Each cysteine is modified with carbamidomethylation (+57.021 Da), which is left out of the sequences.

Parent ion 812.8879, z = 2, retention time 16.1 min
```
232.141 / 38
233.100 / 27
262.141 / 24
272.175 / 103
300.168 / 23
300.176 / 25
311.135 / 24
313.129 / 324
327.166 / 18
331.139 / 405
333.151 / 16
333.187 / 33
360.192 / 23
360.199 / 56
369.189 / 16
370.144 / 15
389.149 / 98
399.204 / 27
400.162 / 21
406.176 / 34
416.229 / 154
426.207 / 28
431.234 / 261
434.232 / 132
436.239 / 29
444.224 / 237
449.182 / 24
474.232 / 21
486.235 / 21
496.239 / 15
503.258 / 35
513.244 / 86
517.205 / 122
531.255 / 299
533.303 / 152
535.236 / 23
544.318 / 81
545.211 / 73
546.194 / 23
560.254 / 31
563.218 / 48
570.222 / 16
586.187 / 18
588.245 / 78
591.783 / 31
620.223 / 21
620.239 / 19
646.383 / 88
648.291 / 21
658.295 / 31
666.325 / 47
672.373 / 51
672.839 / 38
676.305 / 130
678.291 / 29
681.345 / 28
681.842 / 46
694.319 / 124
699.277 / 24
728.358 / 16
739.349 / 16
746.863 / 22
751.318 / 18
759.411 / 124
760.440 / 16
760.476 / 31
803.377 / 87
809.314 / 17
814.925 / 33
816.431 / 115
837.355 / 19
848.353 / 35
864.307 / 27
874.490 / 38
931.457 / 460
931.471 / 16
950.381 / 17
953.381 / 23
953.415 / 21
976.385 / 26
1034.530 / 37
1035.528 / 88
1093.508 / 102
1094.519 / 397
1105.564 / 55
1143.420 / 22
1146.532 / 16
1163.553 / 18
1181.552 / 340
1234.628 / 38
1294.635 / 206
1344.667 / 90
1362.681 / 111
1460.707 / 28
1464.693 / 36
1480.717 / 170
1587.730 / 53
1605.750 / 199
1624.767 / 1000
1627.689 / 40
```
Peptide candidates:
1) GSWISYN[+0.9840]GSQIAQGR [0.99]
Modified residues: deamidation on N7 | Calculated mass: 1623.7641 Da | Precursor mass error: -1.8 ppm | Backbone bonds with an ion: 12 of 14 | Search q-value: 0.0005 | Protein match: Protein RecA (recA, B2UPW5) | Species: Akkermansia muciniphila | Precursor neutral mass: 1623.761 Da | Residues the ladder does not order: G1-S2, G14-R15
Fragment ions:
232.14: y2
360.20: y3
431.23: y4
544.32: y5
672.37: y6
759.41: y7
816.43: y8
931.46: y9
1094.52: y10
1181.55: y11
1294.64: y12
1480.72: y13
331.14: b3
444.22: b4
531.26: b5
694.32: b6
1163.55: y11-H2O
313.13: b3-H2O
513.24: b5-H2O
676.31: b6-H2O
848.35: b8-H2O
416.23: a4
503.26: a5
666.33: a6
1624.77: precursor
272.18: int. WI-CO
300.17: int. WI
474.23: int. SWIS

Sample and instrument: Source species: Akkermansia muciniphila ATCC BAA-835. Experimental condition: strain: ATCC BAA-835; treatment: monoculture; medium: BHI base medium; material: cell pellet; time: 24 h. Protease for the digest: trypsin. Mass spectrometer used: timsTOF Pro.